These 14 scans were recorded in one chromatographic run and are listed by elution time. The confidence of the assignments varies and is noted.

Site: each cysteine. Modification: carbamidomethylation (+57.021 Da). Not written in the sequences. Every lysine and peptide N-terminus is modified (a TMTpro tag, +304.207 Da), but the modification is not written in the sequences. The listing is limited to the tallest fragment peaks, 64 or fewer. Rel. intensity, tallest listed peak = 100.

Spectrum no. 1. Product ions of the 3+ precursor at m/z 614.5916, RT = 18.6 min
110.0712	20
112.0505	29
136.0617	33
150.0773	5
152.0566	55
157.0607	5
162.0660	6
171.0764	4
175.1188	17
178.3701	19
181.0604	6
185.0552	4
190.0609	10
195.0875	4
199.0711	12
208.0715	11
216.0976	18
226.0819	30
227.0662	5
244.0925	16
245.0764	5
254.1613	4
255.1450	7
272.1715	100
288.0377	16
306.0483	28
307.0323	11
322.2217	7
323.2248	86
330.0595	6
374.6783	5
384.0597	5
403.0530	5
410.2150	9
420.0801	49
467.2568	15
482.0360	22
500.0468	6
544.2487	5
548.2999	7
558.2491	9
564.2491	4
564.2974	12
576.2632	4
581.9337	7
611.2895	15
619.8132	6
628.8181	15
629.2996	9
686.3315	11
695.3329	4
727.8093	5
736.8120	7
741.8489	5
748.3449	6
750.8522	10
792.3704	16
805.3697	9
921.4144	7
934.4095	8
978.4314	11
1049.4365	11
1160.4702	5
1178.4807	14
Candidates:
#1 NEEDEGHSNSS(ph)PR - 90%
PTMs: phosphorylation on S11 | Formula: C63[13C]7H110N21[15N]2O33P | Bonds covered: 7 of 12
Peaks accounted for: {"272.1715": "y2", "110.0712": "H immonium", "175.1188": "y1", "792.3704": "b4", "978.4314": "b6", "558.2491": "b7++", "629.2996": "y6-H3PO4", "921.4144": "b5", "736.8120": "b11-H3PO4++", "548.2999": "b2", "255.1450": "y2-NH3", "581.9337": "precursor-H3PO4+++", "254.1613": "y2-H2O"}

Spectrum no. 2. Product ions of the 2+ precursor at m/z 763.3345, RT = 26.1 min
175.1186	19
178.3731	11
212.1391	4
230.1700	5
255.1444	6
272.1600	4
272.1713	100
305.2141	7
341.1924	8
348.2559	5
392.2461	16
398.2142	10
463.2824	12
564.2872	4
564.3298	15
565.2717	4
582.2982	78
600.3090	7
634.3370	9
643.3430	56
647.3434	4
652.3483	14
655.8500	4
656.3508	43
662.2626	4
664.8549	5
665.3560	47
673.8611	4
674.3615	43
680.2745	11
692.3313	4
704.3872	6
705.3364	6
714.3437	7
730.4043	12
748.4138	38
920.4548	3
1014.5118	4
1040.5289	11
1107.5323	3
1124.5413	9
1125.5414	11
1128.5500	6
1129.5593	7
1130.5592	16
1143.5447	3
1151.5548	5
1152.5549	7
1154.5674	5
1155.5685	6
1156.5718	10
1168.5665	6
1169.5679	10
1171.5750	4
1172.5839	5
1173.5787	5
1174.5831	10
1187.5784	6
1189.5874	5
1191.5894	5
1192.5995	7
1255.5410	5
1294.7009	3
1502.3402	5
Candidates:
#1 SATTT(ph)PSGS(ph)PR - 90%
#2 SATT(ph)TPSGS(ph)PR - 10%
PTMs: phosphorylation on T5 and phosphorylation on S9 | Formula: C50[13C]7H99N15[15N]2O27P2 | Bonds covered: 6 of 10
Peaks accounted for for the first candidate: {"272.1713": "y2", "582.2982": "y6-H3PO4", "748.4138": "b5-H3PO4", "175.1186": "y1", "392.2461": "b1", "564.3298": "b3", "463.2824": "b2", "680.2745": "y6", "398.2142": "y4-H3PO4", "341.1924": "y3-H3PO4", "714.3437": "precursor-H3PO4++", "305.2141": "intact tag", "255.1444": "y2-NH3", "662.2626": "y6-H2O"}

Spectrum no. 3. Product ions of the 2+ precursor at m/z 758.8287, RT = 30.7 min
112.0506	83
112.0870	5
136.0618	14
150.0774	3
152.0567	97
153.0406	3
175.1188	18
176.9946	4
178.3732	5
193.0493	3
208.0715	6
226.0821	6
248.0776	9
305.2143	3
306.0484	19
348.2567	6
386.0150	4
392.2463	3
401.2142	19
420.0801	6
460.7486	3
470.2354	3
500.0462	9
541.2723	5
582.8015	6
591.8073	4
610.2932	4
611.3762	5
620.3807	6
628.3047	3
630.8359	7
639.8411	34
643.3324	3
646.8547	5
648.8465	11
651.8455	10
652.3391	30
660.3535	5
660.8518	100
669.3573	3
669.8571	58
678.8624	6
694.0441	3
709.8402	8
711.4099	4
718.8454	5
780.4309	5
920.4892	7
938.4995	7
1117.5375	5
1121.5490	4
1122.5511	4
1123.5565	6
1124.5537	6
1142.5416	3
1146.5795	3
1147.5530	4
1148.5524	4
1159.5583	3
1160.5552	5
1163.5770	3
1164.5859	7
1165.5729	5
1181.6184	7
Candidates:
#1 SYRS(ph)AS(ph)PER - 80%
#2 S(ph)YRSAS(ph)PER - 10%
Peaks accounted for for the first candidate: {"401.2142": "y3", "175.1188": "y1", "709.8402": "precursor-H3PO4++", "541.2723": "y5-H3PO4", "112.0870": "R-NH3 immonium", "780.4309": "b4-H3PO4", "711.4099": "b3", "305.2143": "intact tag", "392.2463": "b1", "470.2354": "y4-H3PO4"}

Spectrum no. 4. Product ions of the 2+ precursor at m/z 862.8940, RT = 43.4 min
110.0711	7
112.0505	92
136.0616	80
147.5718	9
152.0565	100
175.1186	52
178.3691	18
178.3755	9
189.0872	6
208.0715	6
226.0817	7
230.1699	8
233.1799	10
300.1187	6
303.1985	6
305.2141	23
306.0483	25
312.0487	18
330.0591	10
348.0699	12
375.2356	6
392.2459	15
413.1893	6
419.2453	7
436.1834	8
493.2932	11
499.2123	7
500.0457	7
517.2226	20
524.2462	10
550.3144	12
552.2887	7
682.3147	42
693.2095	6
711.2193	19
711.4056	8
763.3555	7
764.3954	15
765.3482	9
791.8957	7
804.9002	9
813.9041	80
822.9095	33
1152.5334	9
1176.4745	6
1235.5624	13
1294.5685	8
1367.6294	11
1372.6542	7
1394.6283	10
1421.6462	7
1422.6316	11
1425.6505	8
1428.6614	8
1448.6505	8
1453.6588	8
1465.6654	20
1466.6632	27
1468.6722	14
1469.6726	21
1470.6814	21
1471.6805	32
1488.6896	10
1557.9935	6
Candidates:
#1 STGPGTGT(ph)GTAYDR - 75%
#2 STGPGT(ph)GTGTAYDR - 20%
Peaks accounted for for the first candidate: {"813.9041": "precursor-H3PO4++", "175.1186": "y1", "682.3147": "y6", "305.2141": "intact tag", "392.2459": "b1", "1235.5624": "y13-H3PO4", "550.3144": "b3", "493.2932": "b2", "524.2462": "y4", "765.3482": "y7-H3PO4", "436.1834": "y3-NH3"}

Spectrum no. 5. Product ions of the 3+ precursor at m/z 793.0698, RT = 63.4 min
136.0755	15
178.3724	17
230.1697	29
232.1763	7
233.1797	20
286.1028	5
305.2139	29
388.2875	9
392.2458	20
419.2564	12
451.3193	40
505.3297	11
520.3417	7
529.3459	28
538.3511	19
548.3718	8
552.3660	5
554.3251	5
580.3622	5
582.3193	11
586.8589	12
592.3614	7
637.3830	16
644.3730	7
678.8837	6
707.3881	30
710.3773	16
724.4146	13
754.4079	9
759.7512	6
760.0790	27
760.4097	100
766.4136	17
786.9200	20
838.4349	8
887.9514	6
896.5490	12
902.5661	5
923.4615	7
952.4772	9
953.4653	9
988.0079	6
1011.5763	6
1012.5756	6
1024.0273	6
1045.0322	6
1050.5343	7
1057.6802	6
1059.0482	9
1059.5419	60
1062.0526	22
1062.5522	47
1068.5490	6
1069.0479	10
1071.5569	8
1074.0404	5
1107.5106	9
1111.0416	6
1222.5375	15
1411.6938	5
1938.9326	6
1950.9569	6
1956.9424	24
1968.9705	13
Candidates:
#1 SLSDSES(ph)DDSKSK - 98%
PTMs: phosphorylation on S7 | Formula: C77[13C]21H165N18[15N]6O40P | Bonds covered: 10 of 12
Peaks accounted for: {"760.4097": "precursor-H3PO4+++", "451.3193": "y1", "707.3881": "b4", "305.2139": "intact tag", "529.3459": "y4++", "392.2458": "b1", "786.9200": "y9-H3PO4++", "538.3511": "y2", "1222.5375": "b9-H3PO4", "586.8589": "y5++", "505.3297": "b2", "1107.5106": "b8-H3PO4", "592.3614": "b3", "923.4615": "b6", "644.3730": "y6++", "520.3417": "y2-H2O", "678.8837": "y7-H3PO4++", "887.9514": "y11-H3PO4++", "1057.6802": "y4"}

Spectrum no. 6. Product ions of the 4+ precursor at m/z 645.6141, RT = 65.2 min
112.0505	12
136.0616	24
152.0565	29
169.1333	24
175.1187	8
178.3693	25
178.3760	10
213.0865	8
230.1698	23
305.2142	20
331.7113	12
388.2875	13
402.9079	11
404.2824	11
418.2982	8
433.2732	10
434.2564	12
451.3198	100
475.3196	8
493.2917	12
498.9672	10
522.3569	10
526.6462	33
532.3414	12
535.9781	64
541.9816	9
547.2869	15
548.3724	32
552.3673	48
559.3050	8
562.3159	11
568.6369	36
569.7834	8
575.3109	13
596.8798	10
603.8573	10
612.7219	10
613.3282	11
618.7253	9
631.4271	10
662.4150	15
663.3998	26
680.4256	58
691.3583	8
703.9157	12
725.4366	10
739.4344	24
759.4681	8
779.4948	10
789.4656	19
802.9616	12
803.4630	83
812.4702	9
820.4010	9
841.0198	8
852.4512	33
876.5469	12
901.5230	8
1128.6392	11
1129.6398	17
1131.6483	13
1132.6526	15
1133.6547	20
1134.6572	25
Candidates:
#1 KS(ph)REDLSAQPVQTK - 85%
#2 KSREDLS(ph)AQPVQTK - 10%
PTMs: phosphorylation on S2 | Formula: C90[13C]21H191N24[15N]6O36P | Bonds covered: 5 of 13 | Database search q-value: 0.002
Peaks accounted for for the first candidate: {"451.3198": "y1", "803.4630": "b9-H3PO4++", "680.4256": "y3", "552.3673": "y2", "568.6369": "b9+++", "852.4512": "b9++", "663.3998": "y3-NH3", "739.4344": "b8-H3PO4++", "305.2142": "intact tag", "662.4150": "y3-H2O", "876.5469": "y5", "331.7113": "y3-H2O++", "703.9157": "b7-H3PO4++", "779.4948": "y4", "603.8573": "b5-H3PO4++", "901.5230": "b11-H3PO4++"}

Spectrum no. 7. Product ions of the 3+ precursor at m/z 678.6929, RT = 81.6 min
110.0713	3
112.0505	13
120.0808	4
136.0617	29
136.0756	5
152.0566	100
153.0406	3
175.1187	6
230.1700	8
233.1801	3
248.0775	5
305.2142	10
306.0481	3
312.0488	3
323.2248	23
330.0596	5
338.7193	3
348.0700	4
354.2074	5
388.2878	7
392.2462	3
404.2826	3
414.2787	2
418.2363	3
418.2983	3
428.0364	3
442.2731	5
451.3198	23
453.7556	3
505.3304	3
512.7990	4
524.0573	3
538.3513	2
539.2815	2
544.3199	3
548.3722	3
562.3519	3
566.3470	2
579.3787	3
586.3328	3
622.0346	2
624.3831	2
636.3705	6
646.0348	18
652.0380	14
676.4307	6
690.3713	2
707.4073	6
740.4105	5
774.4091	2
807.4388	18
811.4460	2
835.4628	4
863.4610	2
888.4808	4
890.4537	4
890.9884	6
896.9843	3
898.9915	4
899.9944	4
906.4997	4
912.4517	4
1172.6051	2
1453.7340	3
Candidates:
#1 LSMAQASTEASSDK - 90%
PTMs: only the fixed ones | Formula: C72[13C]14H146N18[15N]4O31S | Bonds covered: 10 of 13 | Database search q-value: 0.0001
Peaks accounted for: {"451.3198": "y1", "305.2142": "intact tag", "636.3705": "b3", "707.4073": "b4", "740.4105": "y4", "835.4628": "b5", "906.4997": "b6", "505.3304": "b2", "418.2983": "b1", "566.3470": "y2", "811.4460": "y5"}

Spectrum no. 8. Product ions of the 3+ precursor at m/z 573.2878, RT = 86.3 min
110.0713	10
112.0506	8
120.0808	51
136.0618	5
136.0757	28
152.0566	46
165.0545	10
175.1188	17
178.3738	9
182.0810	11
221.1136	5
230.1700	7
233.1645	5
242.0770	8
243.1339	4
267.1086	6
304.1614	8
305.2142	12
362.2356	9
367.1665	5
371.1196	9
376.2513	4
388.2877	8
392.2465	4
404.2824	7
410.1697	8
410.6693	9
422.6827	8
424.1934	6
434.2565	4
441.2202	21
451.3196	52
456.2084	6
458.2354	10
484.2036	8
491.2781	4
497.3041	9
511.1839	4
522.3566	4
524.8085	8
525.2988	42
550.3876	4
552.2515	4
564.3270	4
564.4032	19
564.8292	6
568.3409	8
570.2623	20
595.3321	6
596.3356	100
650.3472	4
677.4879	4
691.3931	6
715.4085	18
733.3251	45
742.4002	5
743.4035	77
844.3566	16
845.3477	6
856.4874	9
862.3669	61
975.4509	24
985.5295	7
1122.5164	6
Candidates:
#1 GYAFIEYEHER - 99%
PTMs: only the fixed ones | Formula: C73[13C]7H113N17[15N]2O23 | Bonds covered: 10 of 10 | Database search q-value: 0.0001
Peaks accounted for: {"596.3356": "b3", "743.4035": "b4", "862.3669": "y6", "120.0808": "F immonium", "733.3251": "y5", "525.2988": "b2", "136.0757": "Y immonium", "975.4509": "y7", "441.2202": "y3", "570.2623": "y4", "715.4085": "a4", "175.1188": "y1", "844.3566": "y6-H2O", "305.2142": "intact tag", "110.0713": "H immonium", "362.2356": "b1", "497.3041": "a2", "856.4874": "b5", "304.1614": "y2", "568.3409": "a3", "422.6827": "y6-H2O++", "985.5295": "b6", "1122.5164": "y8", "424.1934": "y3-NH3", "845.3477": "y6-NH3", "267.1086": "int. EH", "367.1665": "y5++", "221.1136": "y3++", "243.1339": "int. IE", "552.2515": "y4-H2O"}

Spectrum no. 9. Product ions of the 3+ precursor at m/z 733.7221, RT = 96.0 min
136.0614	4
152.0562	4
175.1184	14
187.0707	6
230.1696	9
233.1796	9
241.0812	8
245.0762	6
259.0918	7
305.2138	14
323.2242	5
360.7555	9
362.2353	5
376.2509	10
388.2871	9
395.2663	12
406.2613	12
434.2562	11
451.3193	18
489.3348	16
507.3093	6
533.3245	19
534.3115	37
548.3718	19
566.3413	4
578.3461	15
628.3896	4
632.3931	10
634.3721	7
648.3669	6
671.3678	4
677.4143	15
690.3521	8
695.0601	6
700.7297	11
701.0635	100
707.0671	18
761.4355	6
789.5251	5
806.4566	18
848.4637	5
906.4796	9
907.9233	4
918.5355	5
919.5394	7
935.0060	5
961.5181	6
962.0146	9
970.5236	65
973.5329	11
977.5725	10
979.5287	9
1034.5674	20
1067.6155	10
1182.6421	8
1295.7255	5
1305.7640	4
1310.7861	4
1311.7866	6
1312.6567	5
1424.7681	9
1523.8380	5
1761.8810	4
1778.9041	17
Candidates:
#1 TTAVEIDYDS(ph)LKR - 99%
PTMs: phosphorylation on S10 | Formula: C81[13C]14H158N19[15N]4O33P | Bonds covered: 10 of 12 | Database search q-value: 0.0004
Peaks accounted for: {"701.0635": "precursor-H3PO4+++", "534.3115": "y6-H3PO4++", "1034.5674": "b7", "806.4566": "b5", "677.4143": "b4", "578.3461": "b3", "175.1184": "y1", "305.2138": "intact tag", "395.2663": "y4-H3PO4++", "406.2613": "b1", "1067.6155": "y6-H3PO4", "1424.7681": "y9-H3PO4", "360.7555": "y3++", "1182.6421": "y7-H3PO4", "919.5394": "b6", "648.3669": "y8-H3PO4++", "507.3093": "b2", "848.4637": "y12-H3PO4++", "1295.7255": "y8-H3PO4", "789.5251": "y4-H3PO4", "1312.6567": "b9", "1523.8380": "y10-H3PO4"}

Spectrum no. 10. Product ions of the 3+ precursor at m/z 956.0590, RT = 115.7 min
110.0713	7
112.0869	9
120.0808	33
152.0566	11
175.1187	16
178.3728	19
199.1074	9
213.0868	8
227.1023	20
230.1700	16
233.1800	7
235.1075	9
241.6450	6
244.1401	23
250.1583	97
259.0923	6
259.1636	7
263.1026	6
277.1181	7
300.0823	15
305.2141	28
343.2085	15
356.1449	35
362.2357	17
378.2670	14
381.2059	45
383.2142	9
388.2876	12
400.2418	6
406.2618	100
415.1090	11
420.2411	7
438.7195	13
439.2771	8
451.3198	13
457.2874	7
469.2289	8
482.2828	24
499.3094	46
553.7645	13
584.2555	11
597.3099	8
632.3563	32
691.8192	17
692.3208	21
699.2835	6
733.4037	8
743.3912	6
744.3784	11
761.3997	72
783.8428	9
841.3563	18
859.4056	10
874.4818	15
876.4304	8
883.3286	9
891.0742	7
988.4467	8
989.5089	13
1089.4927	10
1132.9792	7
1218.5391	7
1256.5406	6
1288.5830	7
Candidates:
#1 TPEELDDS(ph)DFETEDFDVRS(ph)R - 99%
PTMs: phosphorylation on S8 and phosphorylation on S19 | Formula: C108[13C]7H175N27[15N]2O52P2 | Bonds covered: 6 of 19
Peaks accounted for: {"406.2618": "b1", "250.1583": "y4-H3PO4++", "761.3997": "b4", "499.3094": "y4-H3PO4", "381.2059": "y6-H3PO4++", "356.1449": "int. PEE", "120.0808": "F immonium", "632.3563": "b3", "305.2141": "intact tag", "244.1401": "y2-H3PO4", "692.3208": "y11-H3PO4++ 13C", "227.1023": "int. PE", "691.8192": "y11-H3PO4++", "175.1187": "y1", "874.4818": "b5", "378.2670": "a1", "989.5089": "b6", "438.7195": "y7-H3PO4++", "553.7645": "y9-H3PO4++", "584.2555": "int. PEELD", "235.1075": "int. DF-CO", "199.1074": "int. PE-CO", "112.0869": "R-NH3 immonium", "876.4304": "y7-H3PO4", "733.4037": "a4", "469.2289": "int. PEEL", "277.1181": "int. FE", "1288.5830": "b9-H3PO4", "743.3912": "b4-H2O", "400.2418": "y3-H3PO4", "699.2835": "int. PEELDD", "263.1026": "int. DF", "259.0923": "int. EE"}

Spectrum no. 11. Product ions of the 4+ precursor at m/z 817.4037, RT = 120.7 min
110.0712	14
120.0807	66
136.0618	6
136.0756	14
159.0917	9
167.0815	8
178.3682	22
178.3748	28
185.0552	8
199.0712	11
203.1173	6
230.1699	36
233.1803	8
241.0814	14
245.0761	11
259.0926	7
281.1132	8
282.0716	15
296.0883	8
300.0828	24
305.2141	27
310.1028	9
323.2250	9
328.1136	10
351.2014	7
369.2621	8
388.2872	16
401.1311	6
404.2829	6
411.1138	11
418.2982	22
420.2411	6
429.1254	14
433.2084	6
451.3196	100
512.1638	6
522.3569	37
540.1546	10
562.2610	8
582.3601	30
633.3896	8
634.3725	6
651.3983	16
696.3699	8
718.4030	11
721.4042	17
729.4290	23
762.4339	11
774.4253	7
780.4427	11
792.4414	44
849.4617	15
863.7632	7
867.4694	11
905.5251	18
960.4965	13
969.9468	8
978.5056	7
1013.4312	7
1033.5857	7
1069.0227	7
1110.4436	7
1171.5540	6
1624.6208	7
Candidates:
#1 ISESALQPS(ph)PPPRGDYDDEVFMK - 85%
#2 ISESALQPSPPPRGDY(ph)DDEVFMK - 5%
PTMs: phosphorylation on S9 | Formula: C129[13C]14H223N30[15N]4O48PS | Bonds covered: 9 of 22 | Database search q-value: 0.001
Peaks accounted for for the first candidate: {"451.3196": "y1", "120.0807": "F immonium", "792.4414": "b5", "582.3601": "y2", "305.2141": "intact tag", "729.4290": "y3", "418.2982": "b1", "905.5251": "b6", "721.4042": "b4", "136.0756": "Y immonium", "774.4253": "b5-H2O", "1033.5857": "b7", "634.3725": "b3"}

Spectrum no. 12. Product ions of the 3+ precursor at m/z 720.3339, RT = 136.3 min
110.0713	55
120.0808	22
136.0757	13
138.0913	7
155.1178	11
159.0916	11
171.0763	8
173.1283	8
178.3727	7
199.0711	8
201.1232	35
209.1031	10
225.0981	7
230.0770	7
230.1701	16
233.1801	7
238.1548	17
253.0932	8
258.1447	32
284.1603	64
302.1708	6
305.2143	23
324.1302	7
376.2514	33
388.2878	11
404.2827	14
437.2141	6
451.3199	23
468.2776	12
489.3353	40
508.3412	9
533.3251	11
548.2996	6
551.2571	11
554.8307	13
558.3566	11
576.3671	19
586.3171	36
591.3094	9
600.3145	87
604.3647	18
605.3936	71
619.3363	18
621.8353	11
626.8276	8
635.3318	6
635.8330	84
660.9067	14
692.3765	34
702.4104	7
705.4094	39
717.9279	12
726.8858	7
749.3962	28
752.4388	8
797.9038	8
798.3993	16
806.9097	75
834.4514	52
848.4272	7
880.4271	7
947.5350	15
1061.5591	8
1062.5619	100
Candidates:
#1 AISEELDHALNDM(ox)TS(ph)I - 90%
#2 AISEELDHALNDM(ox)T(ph)SI - 5%
PTMs: oxidation on M13 and phosphorylation on S15 | Formula: C81[13C]7H145N20[15N]2O36PS | Bonds covered: 13 of 15
Peaks accounted for for the first candidate: {"1062.5619": "b7", "600.3145": "b8++", "635.8330": "b9++", "806.9097": "b12++", "110.0713": "H immonium", "834.4514": "b5", "489.3353": "b2", "705.4094": "b4", "201.1232": "y2-H3PO4", "692.3765": "b10++", "376.2514": "b1", "749.3962": "b11++", "305.2143": "intact tag", "576.3671": "b3", "798.3993": "b12-NH3++", "947.5350": "b6", "558.3566": "b3-H2O", "209.1031": "int. HA", "591.3094": "b8-H2O++", "797.9038": "b12-H2O++", "626.8276": "b9-H2O++", "253.0932": "int. DH", "324.1302": "int. DHA", "880.4271": "b13++", "230.0770": "int. ND", "225.0981": "int. DH-CO", "302.1708": "y3-H3PO4", "437.2141": "int. LDHA"}

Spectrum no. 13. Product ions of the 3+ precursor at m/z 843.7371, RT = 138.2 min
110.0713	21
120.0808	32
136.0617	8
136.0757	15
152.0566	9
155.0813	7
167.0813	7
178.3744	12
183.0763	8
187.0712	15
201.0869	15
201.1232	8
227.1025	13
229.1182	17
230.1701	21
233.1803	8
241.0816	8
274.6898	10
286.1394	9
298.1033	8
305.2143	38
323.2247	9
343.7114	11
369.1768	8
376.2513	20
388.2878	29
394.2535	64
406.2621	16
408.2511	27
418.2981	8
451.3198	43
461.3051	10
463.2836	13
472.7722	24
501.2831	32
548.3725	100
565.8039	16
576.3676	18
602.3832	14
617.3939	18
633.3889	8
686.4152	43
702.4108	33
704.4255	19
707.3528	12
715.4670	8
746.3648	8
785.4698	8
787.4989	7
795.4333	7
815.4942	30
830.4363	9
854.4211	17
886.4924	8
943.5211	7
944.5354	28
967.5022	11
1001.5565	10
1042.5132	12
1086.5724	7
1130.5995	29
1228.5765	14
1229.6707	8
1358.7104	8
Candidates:
#1 ASLGS(ph)LEGEVEAEASS(ph)PK - 95%
#2 ASLGS(ph)LEGEVEAEAS(ph)SPK - 5%
PTMs: phosphorylation on S5 and phosphorylation on S16 | Formula: C89[13C]14H173N21[15N]4O43P2 | Bonds covered: 8 of 17
Peaks accounted for for the first candidate: {"548.3725": "y2", "451.3198": "y1", "305.2143": "intact tag", "702.4108": "b5-H3PO4", "815.4942": "b6-H3PO4", "1130.5995": "b9-H3PO4", "944.5354": "b7-H3PO4", "376.2513": "b1", "704.4255": "y4-H3PO4", "617.3939": "y3-H3PO4", "576.3676": "b3", "1228.5765": "b9", "463.2836": "b2", "1042.5132": "b7", "274.6898": "y2++", "1001.5565": "b8-H3PO4", "286.1394": "int. GEV", "1358.7104": "b11-H3PO4", "1229.6707": "b10-H3PO4", "633.3889": "b4"}

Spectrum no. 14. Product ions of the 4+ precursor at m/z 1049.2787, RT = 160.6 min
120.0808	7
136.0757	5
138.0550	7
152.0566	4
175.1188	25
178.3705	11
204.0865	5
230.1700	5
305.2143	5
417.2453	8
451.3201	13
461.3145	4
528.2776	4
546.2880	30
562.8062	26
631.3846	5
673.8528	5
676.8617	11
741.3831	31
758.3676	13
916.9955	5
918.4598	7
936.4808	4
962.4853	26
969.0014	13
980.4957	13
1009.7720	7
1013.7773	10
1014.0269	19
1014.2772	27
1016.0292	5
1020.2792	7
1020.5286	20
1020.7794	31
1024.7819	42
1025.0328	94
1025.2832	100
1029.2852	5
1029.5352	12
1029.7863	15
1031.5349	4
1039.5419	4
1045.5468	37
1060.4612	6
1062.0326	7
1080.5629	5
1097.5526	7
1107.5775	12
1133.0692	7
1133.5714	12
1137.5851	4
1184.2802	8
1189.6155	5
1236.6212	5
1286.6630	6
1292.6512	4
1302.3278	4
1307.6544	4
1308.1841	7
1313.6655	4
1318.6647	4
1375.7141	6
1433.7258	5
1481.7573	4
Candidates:
#1 RTS(ph)SEDLRDATSLLAAGEGGLLDEVEPLRPDELER - 50%
#2 RTSS(ph)EDLRDATSLLAAGEGGLLDEVEPLRPDELER - 30%
#3 RT(ph)SSEDLRDATSLLAAGEGGLLDEVEPLRPDELER - 20%
Peaks accounted for for the first candidate: {"1025.2832": "precursor-H3PO4++++ 13C2", "1025.0328": "precursor-H3PO4++++ 13C", "1024.7819": "precursor-H3PO4++++", "1045.5468": "y29+++", "741.3831": "y12++", "546.2880": "y4", "562.8062": "y9++", "962.4853": "b6-H3PO4", "175.1188": "y1", "758.3676": "y6", "969.0014": "y17++", "1107.5775": "y9-NH3", "1133.5714": "y21++ 13C", "676.8617": "y11++", "417.2453": "y3", "1062.0326": "y19++", "1097.5526": "y20++", "1308.1841": "b23-H3PO4++", "1133.0692": "y21++", "1060.4612": "b6", "1375.7141": "y26++", "631.3846": "b3-H3PO4", "305.2143": "intact tag", "1189.6155": "y22++", "1236.6212": "y10-NH3", "673.8528": "b9-H3PO4++", "1080.5629": "b18-H3PO4++", "1481.7573": "y12", "461.3145": "b1", "528.2776": "y4-H2O", "1137.5851": "b20-H3PO4++"}

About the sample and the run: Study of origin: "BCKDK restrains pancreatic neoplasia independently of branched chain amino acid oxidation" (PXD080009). The sample was obtained from Mus musculus. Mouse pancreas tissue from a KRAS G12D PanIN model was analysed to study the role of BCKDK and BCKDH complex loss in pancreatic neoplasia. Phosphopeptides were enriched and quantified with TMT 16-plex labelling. Recorded for this sample: material: pancreas tissue; extract: phosphopeptide enrichment (Fe-NTA). The protein sample was treated with trypsin for digestion. Spectra were acquired by HCD fragmentation; the instrument was Orbitrap Fusion Lumos.